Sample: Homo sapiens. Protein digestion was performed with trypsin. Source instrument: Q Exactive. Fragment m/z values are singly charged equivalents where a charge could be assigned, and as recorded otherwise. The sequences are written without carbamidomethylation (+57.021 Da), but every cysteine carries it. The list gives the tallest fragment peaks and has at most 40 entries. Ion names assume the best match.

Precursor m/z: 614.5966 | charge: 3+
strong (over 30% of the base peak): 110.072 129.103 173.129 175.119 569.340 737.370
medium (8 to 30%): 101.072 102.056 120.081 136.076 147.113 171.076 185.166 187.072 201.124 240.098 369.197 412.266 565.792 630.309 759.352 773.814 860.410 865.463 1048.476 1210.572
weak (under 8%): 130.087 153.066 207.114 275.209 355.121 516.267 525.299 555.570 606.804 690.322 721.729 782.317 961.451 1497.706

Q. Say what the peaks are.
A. 175.12 -> y1; 369.20 -> y3; 516.27 -> y4; 630.31 -> y5; 759.35 -> y6; 860.41 -> y7; 961.45 -> y8; 1048.48 -> y9; 102.06 -> E immonium; 110.07 -> H immonium; 120.08 -> F immonium

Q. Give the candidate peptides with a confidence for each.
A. NSM(+15.99)EGASTSTTENFGHR, probability 99%

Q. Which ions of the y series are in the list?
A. y1, y3, y4, y5, y6, y7, y8 and y9.

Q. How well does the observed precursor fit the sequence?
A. Expected m/z 614.5955; deviation +1.8 ppm.

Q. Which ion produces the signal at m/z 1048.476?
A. m/z 1048.476 is assigned as y9, that is, the last 9 residues (STTENFGHR), charge 1+.

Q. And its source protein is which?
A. F-box only protein 11 (FBXO11, Q86XK2), residues 117 to 133.